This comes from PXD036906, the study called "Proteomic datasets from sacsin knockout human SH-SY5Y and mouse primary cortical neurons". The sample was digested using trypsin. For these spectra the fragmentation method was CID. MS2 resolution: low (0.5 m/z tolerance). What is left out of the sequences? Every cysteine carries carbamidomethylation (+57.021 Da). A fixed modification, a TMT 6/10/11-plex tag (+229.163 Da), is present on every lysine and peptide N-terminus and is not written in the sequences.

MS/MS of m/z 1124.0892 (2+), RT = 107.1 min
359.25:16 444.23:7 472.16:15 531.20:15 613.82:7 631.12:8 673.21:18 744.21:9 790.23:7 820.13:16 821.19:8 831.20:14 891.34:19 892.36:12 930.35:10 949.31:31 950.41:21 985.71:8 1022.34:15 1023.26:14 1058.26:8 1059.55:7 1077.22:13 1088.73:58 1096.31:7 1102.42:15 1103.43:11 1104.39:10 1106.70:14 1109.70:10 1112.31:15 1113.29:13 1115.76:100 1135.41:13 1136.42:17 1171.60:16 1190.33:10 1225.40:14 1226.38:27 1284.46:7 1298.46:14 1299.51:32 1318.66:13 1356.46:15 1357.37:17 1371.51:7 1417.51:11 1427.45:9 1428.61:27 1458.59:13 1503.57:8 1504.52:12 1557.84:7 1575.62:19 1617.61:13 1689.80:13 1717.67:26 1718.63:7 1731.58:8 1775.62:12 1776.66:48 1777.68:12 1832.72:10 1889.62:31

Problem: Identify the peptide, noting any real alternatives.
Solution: EISNFEYLMFLNTIAGR - 0.99

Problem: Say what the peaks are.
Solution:
444.23  a2
472.16  b2
531.20  a3
631.12  y6
673.21  b4
744.21  y7
820.13  b5
821.19  b5 iso1
891.34  y8
892.36  y8 iso1
949.31  b6
950.41  b6 iso1
1022.34  y9
1112.31  b7
1113.29  b7 iso1
1115.76  precursor-NH3^2
1135.41  y10
1225.40  b8
1298.46  y11
1356.46  b9
1427.45  y12
1503.57  b10
1775.62  y15

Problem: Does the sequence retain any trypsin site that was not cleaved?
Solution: Count: 0.